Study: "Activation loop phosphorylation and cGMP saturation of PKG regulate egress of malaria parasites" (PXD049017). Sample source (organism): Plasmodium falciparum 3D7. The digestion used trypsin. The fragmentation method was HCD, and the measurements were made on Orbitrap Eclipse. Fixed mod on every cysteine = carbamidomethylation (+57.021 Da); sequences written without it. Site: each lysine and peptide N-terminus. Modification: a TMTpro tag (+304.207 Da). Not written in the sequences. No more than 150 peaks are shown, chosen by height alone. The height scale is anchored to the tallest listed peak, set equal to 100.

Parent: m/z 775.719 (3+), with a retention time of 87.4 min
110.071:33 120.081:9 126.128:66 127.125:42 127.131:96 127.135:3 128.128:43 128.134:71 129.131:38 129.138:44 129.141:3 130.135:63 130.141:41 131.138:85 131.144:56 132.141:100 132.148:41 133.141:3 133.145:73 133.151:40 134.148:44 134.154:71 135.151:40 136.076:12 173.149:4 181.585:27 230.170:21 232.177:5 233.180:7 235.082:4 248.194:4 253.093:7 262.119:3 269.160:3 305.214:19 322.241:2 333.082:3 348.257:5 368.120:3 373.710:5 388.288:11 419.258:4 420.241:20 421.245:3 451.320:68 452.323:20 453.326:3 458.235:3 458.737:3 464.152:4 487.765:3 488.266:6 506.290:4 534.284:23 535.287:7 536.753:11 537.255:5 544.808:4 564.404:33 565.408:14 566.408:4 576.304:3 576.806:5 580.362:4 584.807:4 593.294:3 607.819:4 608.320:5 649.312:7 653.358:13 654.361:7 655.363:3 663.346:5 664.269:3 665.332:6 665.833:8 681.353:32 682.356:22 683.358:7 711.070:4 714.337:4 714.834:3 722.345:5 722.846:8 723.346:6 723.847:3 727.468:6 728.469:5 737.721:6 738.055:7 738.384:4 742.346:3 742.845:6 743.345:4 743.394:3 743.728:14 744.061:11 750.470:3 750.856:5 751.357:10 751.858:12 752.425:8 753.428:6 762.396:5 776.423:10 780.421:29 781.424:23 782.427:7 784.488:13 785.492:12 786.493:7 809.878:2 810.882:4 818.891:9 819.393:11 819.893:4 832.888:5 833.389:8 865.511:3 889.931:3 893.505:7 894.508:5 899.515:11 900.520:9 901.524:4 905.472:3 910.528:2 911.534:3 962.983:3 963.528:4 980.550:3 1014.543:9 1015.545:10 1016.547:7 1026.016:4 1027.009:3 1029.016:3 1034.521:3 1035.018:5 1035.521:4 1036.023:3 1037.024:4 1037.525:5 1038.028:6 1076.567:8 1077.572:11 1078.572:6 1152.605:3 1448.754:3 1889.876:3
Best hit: DNFVLS(+79.97)NHDDGYIK
Estimated confidence: secure
Mods: phosphorylation on S6
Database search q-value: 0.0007
Protein's organism: Plasmodium falciparum
Precursor neutral mass: 2324.135 Da
Residues the ladder does not order: S6-N7
Marked peaks:
* 110.07 = imm H
* 120.08 = imm F
* 126.13 = reporter
* 127.13 = reporter
* 127.13 = reporter
* 127.14 = reporter
* 128.13 = reporter
* 128.13 = reporter
* 129.13 = reporter
* 129.14 = reporter
* 129.14 = reporter
* 130.14 = reporter
* 130.14 = reporter
* 131.14 = reporter
* 131.14 = reporter
* 132.14 = reporter
* 132.15 = reporter
* 133.14 = reporter
* 133.15 = reporter
* 133.15 = reporter
* 134.15 = reporter
* 134.15 = reporter
* 135.15 = reporter
* 136.08 = imm Y
* 253.09 = internal-HD
* 262.12 = internal-NF
* 305.21 = tag ion
* 368.12 = internal-HDD
* 420.24 = b1
* 421.25 = b1 M+1
* 451.32 = y1
* 452.32 = y1 M+1
* 453.33 = y1 M+2
* 506.29 = a2
* 534.28 = b2
* 535.29 = b2 M+1
* 564.40 = y2
* 565.41 = y2 M+1
* 566.41 = y2 M+2
* 576.30 = y7^2+
* 653.36 = a3
* 654.36 = a3 M+1
* 655.36 = a3 M+2
* 663.35 = b3-H2O
* 681.35 = b3
* 682.36 = b3 M+1
* 683.36 = b3 M+2
* 722.35 = b10-H3PO4^2+
* 722.85 = b10-H3PO4^2+ M+1
* 723.35 = b10-H3PO4^2+ M+2
* 723.85 = b10-H3PO4^2+ M+3
* 727.47 = y3
* 728.47 = y3 M+1
* 750.86 = b11-H3PO4^2+
* 752.43 = a4
* 753.43 = a4 M+1
* 780.42 = b4
* 781.42 = b4 M+1
* 782.43 = b4 M+2
* 784.49 = y4
* 785.49 = y4 M+1
* 786.49 = y4 M+2
* 865.51 = a5
* 893.51 = b5
* 894.51 = b5 M+1
* 899.52 = y5
* 900.52 = y5 M+1
* 901.52 = y5 M+2
* 1014.54 = y6
* 1015.55 = y6 M+1
* 1016.55 = y6 M+2
* 1076.57 = b7-H3PO4